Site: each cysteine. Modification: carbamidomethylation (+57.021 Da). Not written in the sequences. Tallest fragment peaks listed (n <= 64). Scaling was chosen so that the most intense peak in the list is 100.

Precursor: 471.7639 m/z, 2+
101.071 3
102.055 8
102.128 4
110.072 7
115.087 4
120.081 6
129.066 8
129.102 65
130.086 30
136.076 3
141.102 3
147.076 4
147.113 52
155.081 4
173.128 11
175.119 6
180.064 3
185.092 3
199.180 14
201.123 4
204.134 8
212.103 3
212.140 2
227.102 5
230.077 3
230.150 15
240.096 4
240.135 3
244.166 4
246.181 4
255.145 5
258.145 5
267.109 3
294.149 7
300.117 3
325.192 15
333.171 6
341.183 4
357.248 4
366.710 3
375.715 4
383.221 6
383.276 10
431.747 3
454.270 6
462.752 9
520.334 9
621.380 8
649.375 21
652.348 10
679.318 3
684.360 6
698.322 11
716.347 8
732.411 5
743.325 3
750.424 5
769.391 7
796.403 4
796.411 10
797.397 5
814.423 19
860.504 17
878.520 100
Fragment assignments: Imm-E (102.055), Imm-H (110.072), y1-H2O (129.102), y1-NH3 (130.086), y1 (147.113), a2 (199.180), y2-CH4SO (230.150), y2 (294.149), b5++ (325.192), b3 (383.276), parent-H2O++ (462.752), b4 (520.334), a5 (621.380), b5 (649.375), y5-CH4SO (652.348), y5 (716.347), b6-CH4SO (732.411), b6 (796.411)
Sequence: IIRHEM(+15.99)K
Certainty: 99%
Mods: oxidation on M6; Formula: C40H71N13O11S; Error: +1.7 ppm; Bond coverage: 5 of 6; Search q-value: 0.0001; Protein: Large ribosomal subunit protein eL14 (rpl14, Q6DRN7); Precursor neutral mass: 941.513 Da

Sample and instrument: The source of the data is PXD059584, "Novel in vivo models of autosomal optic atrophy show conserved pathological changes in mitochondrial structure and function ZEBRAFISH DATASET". The sample material stems from Danio rerio. The sample: material: larval heads. Digestion was done with trypsin. Instrument | Q Exactive. Note that fragments of known charge are reported as if singly charged.